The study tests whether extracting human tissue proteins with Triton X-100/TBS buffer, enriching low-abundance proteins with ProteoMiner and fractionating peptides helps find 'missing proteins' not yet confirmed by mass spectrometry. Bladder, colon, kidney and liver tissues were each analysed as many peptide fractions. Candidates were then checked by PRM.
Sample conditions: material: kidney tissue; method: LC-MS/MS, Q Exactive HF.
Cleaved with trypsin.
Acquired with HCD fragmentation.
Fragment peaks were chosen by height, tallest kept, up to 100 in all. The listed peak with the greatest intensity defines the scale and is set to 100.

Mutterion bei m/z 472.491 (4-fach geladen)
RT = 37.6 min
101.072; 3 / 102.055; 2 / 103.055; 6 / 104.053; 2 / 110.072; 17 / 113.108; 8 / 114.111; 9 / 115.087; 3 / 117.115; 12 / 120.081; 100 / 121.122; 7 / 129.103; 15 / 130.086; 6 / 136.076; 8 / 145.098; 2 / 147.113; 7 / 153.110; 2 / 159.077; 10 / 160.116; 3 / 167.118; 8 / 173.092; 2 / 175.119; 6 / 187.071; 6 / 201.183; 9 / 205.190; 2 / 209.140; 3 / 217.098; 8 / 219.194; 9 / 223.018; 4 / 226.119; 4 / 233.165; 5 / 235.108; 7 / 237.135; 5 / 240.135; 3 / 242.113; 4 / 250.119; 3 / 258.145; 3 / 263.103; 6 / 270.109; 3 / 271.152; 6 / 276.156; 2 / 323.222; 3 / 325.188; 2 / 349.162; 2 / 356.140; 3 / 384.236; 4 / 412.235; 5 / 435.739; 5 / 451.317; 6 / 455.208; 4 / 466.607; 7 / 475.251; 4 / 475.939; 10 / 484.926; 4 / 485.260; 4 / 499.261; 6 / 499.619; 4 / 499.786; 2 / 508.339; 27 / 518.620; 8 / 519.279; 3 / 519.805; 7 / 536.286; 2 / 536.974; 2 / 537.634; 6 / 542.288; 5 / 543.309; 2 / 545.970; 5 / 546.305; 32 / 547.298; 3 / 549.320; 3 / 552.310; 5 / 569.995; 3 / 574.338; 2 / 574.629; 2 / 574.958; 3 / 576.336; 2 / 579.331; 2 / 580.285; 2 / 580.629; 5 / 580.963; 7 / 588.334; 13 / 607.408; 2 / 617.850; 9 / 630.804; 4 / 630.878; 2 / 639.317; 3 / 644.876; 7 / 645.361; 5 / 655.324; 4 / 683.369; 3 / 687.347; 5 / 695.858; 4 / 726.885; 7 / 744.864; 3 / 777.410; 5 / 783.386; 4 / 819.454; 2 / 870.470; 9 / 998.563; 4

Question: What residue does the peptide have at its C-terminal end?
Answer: Lysine, i.e. K.

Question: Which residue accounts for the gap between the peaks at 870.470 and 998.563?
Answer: The distance between the peaks is 128.093, which fits the residue mass of lysine (K), 128.095.

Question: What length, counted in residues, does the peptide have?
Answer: Its length is 17 residues.

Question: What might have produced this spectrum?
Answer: FDATSMHVKPQVAAQQ[+0.9840]K (90%); or FDATSMHVKPQVAAQ[+0.9840]QK (10%)
Localization is not certain.

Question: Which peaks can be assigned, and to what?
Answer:
m/z 120.081: imm(F)
m/z 110.072: imm(H)
m/z 129.103: y1-18
m/z 870.470: y8
m/z 617.850: y11(2+)
m/z 235.108: a2
m/z 726.885: y13(2+)
m/z 580.963: y16(3+) 13C
m/z 147.113: y1
m/z 263.103: b2
m/z 130.086: y1-17
m/z 777.410: y14(2+)
m/z 542.288: y15(3+)
m/z 580.629: y16(3+)
m/z 435.739: y8(2+)
m/z 412.235: y11(3+)
m/z 645.361: y6
m/z 485.260: y13(3+) 13C
m/z 475.251: y4
m/z 484.926: y13(3+)
m/z 998.563: y9
m/z 455.208: int SMHV
m/z 356.140: int SMH
m/z 683.369: y12(2+)
m/z 258.145: y2-18
m/z 549.320: y10(2+)
m/z 101.072: imm(Q)
m/z 325.188: int PQV
m/z 276.156: y2
m/z 499.786: y9(2+)
m/z 104.053: imm(M)

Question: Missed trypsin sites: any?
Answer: Zero.